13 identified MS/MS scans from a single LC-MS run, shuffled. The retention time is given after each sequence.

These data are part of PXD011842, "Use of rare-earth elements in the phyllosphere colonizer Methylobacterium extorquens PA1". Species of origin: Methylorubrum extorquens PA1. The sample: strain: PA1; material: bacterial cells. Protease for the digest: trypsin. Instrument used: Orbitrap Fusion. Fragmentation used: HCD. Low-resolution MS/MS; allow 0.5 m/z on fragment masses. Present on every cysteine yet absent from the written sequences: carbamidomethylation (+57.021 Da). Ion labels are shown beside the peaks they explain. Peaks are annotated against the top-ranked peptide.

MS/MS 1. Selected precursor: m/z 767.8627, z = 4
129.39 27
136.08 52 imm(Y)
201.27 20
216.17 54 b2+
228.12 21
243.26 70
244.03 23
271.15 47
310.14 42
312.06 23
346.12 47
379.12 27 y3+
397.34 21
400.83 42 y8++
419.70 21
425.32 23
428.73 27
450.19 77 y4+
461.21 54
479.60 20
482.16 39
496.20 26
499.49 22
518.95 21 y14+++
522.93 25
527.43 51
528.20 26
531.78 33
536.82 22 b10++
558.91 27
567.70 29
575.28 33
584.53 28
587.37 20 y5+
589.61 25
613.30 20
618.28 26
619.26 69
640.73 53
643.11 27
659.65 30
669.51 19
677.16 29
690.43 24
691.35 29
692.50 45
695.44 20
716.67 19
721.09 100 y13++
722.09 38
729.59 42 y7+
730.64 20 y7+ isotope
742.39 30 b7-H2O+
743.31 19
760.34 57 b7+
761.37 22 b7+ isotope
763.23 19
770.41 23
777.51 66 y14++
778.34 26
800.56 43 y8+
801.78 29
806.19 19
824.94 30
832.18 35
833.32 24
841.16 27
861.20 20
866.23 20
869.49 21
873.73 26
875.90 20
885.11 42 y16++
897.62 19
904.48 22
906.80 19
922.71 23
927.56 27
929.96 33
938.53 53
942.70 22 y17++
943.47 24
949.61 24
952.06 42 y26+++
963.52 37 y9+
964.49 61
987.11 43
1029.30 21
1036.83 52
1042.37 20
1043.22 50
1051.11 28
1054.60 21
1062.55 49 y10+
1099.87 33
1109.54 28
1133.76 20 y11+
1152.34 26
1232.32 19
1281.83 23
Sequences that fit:
#1 SQTGRDDPQSLDSQLCFAVYAAAHAFGR (confidence 0.99)
Retention time: 92.7 min

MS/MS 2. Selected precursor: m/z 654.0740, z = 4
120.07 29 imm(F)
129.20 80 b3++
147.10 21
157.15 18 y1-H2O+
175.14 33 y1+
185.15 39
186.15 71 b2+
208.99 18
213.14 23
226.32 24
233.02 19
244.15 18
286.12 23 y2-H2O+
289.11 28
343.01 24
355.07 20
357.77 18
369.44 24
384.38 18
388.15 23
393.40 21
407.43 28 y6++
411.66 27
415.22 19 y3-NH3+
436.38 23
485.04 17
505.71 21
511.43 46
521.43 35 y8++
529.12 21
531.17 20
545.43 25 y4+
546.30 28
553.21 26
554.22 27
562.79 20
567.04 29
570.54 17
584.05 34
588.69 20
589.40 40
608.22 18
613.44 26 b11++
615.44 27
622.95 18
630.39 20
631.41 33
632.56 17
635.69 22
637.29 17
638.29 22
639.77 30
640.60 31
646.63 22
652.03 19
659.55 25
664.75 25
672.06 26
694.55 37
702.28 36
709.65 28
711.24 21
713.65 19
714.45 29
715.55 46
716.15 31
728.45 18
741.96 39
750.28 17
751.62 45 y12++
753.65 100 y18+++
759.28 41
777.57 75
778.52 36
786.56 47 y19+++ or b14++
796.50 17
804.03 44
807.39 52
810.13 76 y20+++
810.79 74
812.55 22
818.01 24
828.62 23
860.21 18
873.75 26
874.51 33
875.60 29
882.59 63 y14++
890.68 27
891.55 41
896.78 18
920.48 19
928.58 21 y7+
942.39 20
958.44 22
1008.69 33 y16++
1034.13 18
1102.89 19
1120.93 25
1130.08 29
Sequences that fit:
#1 GKAVIEDHFDIAFELDHMLQER (confidence 0.99)
Retention time: 80.8 min

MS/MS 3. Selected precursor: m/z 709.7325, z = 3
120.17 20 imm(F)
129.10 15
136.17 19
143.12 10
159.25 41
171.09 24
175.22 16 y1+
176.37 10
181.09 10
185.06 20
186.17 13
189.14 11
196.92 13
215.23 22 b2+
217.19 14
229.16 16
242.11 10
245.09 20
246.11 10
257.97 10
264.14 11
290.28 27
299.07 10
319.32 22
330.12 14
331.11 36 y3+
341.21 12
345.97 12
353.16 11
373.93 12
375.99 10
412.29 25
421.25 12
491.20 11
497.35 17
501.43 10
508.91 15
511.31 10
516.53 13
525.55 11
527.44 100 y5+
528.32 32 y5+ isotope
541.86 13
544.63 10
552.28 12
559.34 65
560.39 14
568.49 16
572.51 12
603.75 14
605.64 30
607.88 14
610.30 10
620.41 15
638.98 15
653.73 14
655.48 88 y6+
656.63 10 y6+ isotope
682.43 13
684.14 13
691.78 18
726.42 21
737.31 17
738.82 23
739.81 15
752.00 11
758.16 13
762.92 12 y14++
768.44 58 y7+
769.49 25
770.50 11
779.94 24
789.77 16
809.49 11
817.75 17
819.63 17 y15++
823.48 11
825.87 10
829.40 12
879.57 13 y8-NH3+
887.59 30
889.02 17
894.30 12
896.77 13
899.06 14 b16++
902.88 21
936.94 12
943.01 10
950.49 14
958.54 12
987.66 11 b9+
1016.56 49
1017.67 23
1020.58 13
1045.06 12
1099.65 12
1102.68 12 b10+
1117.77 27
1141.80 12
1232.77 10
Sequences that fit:
#1 ITFKIPSVTDEQIQPVGVR (confidence 0.99)
Retention time: 73.2 min

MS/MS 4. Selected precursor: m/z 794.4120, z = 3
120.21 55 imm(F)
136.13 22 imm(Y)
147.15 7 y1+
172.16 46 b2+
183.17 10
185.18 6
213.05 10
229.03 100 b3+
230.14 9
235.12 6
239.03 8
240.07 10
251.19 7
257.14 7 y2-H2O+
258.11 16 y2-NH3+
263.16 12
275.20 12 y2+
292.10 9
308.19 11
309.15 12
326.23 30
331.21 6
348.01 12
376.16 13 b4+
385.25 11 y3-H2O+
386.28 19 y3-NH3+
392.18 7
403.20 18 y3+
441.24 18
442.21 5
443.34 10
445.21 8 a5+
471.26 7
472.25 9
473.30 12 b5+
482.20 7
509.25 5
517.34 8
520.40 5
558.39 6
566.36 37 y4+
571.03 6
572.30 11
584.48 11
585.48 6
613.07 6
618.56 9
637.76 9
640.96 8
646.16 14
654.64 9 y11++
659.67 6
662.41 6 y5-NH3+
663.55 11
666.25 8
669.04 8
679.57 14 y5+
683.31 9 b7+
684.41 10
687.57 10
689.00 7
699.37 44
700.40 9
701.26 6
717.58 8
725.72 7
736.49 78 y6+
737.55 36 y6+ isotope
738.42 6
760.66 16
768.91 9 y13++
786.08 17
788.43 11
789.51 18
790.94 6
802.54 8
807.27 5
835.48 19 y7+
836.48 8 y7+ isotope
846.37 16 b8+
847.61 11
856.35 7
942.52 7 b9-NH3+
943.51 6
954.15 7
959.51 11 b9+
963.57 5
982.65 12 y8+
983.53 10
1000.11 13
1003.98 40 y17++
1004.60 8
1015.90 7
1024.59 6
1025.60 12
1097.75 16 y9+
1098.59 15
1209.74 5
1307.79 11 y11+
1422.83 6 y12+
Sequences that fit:
#1 NGGFPPLYIDPIDFVGLYQQK (confidence 0.99)
Retention time: 108.2 min

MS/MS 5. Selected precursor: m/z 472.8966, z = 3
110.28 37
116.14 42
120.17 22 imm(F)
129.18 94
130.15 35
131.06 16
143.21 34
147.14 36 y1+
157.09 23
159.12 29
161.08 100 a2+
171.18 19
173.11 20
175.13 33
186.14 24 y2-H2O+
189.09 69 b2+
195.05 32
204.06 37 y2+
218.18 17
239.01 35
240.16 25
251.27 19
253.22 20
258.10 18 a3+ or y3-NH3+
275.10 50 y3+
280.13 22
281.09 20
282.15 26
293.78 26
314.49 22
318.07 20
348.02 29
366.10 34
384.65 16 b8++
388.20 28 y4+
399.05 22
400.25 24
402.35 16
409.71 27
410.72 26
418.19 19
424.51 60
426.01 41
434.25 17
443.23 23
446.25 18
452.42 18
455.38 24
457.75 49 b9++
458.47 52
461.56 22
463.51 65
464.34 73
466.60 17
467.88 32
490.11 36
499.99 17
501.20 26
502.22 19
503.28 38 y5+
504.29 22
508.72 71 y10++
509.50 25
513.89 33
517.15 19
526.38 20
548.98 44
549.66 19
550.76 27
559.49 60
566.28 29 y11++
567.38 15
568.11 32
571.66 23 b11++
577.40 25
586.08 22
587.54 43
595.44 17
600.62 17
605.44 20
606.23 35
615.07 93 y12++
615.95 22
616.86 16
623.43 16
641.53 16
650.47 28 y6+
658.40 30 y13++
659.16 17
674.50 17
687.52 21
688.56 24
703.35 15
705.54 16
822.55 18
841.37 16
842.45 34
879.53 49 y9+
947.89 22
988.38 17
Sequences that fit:
#1 TSPDHGTAFDIAGK (confidence 0.99)
Retention time: 33.4 min

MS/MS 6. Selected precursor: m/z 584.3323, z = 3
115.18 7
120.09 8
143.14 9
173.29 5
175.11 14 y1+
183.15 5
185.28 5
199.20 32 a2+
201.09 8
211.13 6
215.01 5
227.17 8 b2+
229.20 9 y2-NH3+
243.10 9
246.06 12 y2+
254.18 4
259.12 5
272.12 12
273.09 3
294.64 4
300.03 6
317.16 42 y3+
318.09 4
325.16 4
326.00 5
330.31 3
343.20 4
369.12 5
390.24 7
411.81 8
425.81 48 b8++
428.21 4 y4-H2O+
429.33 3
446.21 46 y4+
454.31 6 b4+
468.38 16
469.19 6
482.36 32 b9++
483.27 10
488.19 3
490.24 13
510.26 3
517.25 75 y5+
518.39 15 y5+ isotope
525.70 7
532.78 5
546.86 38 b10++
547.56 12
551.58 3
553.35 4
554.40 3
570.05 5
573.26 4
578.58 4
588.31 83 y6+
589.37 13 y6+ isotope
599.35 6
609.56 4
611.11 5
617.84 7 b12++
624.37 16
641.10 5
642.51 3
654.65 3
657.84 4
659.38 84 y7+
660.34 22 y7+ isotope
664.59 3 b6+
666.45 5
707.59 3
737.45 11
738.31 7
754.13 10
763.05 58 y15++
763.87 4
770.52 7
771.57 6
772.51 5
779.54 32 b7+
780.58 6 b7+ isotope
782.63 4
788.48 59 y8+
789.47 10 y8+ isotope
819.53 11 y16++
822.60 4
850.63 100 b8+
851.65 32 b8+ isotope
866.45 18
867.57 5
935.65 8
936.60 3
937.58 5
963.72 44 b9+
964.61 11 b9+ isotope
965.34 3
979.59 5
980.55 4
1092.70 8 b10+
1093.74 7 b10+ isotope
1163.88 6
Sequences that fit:
#1 IIARPIDALEAAAEAAR (confidence 0.99)
Retention time: 74.4 min

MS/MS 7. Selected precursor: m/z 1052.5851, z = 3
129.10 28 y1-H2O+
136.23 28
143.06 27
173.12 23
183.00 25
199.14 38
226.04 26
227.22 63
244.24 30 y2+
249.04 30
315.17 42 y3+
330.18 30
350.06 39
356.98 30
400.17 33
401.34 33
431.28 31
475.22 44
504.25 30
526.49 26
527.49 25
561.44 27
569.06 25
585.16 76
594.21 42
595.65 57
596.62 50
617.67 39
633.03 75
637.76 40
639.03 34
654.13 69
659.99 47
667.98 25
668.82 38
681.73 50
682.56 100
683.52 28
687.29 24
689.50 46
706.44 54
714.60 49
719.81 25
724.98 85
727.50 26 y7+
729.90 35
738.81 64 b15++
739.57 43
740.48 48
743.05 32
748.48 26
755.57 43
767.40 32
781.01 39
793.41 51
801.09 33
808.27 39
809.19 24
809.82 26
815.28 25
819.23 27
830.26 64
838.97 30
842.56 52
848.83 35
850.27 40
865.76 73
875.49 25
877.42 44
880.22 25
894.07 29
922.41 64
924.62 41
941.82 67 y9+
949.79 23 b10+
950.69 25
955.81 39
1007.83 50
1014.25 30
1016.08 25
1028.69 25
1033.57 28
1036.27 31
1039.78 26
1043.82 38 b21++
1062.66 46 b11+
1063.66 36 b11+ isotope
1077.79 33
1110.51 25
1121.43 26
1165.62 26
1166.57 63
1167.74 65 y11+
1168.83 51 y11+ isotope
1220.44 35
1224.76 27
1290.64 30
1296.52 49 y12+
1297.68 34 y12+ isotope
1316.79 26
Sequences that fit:
#1 LAGVIHGAMVLQDGLISAIEPETLEAVIAPK (confidence 0.99)
Retention time: 105.7 min

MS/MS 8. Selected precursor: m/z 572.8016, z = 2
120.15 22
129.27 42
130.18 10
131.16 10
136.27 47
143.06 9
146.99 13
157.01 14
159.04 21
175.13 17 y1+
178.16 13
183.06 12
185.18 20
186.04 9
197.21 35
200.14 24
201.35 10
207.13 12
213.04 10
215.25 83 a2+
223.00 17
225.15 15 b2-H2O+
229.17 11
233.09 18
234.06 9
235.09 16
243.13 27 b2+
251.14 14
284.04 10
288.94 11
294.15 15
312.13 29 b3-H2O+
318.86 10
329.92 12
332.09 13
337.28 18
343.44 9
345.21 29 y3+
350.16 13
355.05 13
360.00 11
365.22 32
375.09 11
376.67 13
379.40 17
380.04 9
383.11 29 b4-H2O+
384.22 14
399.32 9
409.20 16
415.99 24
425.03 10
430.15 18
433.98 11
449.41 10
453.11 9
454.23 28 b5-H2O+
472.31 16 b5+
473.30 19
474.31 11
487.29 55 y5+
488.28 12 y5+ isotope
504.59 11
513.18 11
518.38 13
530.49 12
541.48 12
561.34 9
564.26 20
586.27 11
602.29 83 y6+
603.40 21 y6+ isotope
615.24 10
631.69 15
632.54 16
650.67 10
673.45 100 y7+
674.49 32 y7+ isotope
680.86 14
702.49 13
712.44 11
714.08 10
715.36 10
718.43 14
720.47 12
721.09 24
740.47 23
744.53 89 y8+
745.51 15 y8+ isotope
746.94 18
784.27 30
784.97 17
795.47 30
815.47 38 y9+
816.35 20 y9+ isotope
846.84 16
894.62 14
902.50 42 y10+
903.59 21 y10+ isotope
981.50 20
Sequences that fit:
#1 ELSAAADAAGLR (confidence 0.99)
Retention time: 41.9 min

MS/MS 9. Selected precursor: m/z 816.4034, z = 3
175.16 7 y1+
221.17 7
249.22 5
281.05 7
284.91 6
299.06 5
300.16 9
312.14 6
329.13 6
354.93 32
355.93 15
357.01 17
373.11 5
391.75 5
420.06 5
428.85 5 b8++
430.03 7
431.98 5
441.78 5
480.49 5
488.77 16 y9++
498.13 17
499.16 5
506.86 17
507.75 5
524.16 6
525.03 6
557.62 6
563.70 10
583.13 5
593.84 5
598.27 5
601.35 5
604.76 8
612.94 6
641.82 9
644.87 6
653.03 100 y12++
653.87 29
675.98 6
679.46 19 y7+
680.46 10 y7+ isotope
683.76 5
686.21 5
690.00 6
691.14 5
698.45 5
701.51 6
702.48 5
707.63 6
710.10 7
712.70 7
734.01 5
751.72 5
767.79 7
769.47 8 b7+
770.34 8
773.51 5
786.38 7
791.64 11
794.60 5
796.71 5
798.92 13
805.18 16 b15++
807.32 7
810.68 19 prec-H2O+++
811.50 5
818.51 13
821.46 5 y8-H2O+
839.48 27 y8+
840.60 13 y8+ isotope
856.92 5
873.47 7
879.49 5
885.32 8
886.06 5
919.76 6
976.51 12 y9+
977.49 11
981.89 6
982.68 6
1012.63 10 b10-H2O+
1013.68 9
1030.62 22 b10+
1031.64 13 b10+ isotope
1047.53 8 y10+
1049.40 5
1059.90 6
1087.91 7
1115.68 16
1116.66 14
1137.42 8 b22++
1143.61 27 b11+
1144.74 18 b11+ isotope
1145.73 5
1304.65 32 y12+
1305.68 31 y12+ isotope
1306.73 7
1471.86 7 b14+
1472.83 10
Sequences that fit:
#1 IRTGVLESSSIPCAHCGGSGFVR (confidence 0.99)
Retention time: 46.1 min

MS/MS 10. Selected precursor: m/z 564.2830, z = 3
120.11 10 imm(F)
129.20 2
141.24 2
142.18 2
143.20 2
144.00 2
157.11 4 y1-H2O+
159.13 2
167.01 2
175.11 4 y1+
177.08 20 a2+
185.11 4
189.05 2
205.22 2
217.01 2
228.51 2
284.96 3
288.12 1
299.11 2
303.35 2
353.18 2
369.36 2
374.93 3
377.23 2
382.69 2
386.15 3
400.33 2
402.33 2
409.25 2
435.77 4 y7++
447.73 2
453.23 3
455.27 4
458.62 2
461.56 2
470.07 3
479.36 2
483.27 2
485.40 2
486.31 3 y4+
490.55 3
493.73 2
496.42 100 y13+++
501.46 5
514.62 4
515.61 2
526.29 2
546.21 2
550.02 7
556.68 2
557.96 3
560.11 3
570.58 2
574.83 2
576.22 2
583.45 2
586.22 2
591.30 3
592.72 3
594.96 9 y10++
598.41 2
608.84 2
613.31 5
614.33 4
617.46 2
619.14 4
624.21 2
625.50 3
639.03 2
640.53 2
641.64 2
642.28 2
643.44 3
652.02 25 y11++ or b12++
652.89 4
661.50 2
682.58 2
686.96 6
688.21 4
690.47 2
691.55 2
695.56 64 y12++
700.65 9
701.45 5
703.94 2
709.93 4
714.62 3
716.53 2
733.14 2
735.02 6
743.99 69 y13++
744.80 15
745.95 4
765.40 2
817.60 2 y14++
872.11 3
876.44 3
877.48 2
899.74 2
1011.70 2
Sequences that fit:
#1 GFPSNCSAVERPLTR (confidence 0.99)
Retention time: 38.4 min

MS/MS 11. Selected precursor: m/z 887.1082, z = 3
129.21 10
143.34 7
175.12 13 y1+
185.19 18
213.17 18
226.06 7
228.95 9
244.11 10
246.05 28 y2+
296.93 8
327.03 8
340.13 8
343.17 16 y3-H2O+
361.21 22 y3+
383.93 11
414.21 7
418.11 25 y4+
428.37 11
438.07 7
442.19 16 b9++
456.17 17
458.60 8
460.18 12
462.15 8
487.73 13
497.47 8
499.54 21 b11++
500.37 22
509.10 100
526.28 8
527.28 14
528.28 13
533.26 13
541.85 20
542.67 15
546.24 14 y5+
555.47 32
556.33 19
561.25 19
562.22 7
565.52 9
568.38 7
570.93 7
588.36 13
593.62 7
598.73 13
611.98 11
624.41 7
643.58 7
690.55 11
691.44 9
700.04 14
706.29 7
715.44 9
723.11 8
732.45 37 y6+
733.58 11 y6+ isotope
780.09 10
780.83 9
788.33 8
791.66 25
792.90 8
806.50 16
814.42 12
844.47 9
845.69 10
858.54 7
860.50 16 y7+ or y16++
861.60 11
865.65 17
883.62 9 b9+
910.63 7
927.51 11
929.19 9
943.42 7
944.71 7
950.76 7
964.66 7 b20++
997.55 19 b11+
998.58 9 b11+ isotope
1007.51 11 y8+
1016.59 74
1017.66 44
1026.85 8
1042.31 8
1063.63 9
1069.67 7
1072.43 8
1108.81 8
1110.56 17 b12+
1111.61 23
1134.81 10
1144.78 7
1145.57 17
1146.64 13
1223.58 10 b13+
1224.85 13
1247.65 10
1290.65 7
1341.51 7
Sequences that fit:
#1 FLGGHGNSIGGLIVDGGTFQWQGDAR (confidence 0.99)
Retention time: 81.2 min

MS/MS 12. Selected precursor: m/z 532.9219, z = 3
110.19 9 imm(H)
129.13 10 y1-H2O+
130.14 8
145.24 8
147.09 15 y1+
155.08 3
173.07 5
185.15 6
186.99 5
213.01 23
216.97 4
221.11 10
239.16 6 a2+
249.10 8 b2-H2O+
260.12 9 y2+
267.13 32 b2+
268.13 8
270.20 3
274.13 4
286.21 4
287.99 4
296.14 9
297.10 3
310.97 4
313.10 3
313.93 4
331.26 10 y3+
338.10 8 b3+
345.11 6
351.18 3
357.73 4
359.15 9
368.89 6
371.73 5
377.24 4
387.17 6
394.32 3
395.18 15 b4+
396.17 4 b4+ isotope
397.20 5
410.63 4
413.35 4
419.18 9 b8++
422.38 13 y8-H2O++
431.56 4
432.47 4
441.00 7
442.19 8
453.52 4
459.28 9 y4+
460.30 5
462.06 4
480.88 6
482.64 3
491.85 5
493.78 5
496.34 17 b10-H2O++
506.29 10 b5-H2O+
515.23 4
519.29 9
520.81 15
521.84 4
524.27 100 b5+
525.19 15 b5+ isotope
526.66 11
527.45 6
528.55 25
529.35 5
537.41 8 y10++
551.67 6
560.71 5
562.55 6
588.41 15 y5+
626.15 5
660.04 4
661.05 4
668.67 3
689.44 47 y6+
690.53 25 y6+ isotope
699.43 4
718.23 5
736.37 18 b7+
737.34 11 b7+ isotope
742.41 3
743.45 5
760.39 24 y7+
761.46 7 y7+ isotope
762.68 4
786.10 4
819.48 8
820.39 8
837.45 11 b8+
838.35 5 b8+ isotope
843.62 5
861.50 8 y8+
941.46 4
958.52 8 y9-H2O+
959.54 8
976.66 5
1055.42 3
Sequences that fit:
#1 HEAGEPDTATEQALK (confidence 0.99)
Retention time: 23.1 min

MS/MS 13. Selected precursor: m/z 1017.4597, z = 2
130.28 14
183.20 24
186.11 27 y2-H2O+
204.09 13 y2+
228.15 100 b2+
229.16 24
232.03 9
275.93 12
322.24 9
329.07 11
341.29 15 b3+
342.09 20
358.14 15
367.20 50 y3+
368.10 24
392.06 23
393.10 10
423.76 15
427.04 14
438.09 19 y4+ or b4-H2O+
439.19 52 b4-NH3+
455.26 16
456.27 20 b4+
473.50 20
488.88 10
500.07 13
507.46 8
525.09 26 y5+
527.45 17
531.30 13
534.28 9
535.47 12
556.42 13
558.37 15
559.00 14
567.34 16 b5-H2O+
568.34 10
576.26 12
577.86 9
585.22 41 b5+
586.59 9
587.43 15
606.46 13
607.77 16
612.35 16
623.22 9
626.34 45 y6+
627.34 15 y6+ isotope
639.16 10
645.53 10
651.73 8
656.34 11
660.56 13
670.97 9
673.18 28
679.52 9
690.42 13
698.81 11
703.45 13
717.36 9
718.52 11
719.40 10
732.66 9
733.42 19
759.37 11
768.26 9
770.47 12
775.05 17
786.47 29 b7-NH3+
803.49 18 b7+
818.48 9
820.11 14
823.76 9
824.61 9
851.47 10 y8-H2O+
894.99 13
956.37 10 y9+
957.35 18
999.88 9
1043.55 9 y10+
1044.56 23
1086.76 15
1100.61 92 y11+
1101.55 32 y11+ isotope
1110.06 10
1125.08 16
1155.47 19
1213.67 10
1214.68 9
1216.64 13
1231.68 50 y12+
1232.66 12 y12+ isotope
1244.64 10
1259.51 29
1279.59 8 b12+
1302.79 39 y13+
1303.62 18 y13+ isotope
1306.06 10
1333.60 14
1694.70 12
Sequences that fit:
#1 LNLDEFAMGSSNETSAYGK (confidence 0.99)
Retention time: 71.3 min